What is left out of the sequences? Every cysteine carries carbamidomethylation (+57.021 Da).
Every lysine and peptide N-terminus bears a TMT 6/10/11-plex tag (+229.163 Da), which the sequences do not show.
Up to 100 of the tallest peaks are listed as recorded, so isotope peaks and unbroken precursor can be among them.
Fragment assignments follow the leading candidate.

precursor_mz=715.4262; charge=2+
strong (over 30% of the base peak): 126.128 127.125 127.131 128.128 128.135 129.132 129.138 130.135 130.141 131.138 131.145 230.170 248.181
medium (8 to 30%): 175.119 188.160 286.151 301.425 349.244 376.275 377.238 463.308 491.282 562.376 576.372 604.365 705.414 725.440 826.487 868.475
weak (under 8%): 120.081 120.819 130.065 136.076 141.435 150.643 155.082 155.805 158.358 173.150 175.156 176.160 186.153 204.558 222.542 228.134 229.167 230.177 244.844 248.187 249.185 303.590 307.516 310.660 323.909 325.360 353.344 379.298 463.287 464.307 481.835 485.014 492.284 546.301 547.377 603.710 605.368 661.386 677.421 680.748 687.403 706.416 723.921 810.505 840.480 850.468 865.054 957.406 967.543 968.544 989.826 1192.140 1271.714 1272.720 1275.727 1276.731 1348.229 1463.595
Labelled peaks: 120.081 imm(F), 126.128 reporter ion, 127.125 reporter ion, 127.131 reporter ion, 128.128 reporter ion, 128.135 reporter ion, 129.132 reporter ion, 129.138 reporter ion, 130.135 reporter ion, 130.141 reporter ion, 131.138 reporter ion, 131.145 reporter ion, 136.076 imm(Y), 228.134 internal NL, 230.170 tag ion, 349.244 a1, 376.275 y1, 377.238 b1, 463.287 a2, 463.308 y2, 464.307 y2 iso1, 491.282 b2, 492.284 b2 iso1, 562.376 y3, 576.372 a3, 604.365 b3, 605.368 b3 iso1, 677.421 a4, 687.403 b4-18, 705.414 b4, 706.416 b4 iso1, 725.440 y4, 826.487 y5, 840.480 a5, 850.468 b5-18, 868.475 b5, 967.543 b6, 968.544 b6 iso1
First choice: FNLTYVSK
Match probability: 0.99
Modified residues: only the fixed ones | Mass error: -0.3 ppm | Explained intensity: 85% | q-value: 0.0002 | Protein: Threonine--tRNA ligase 2, cytoplasmic (Tars3, Q8BLY2) | Species: Mus musculus | Order taken from the database: none

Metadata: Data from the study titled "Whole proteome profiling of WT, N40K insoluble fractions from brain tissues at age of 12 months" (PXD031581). The sample derives from Mus musculus. The sample: run type: fraction series; material: hippocampus; time: 12 months of age; extract: RIPA-insoluble fraction (8 M urea, 2% SDS); tmt mix: wild type and N40K transgenic; fraction: 36. enzyme=trypsin. Acquisition: HCD on Q Exactive HF.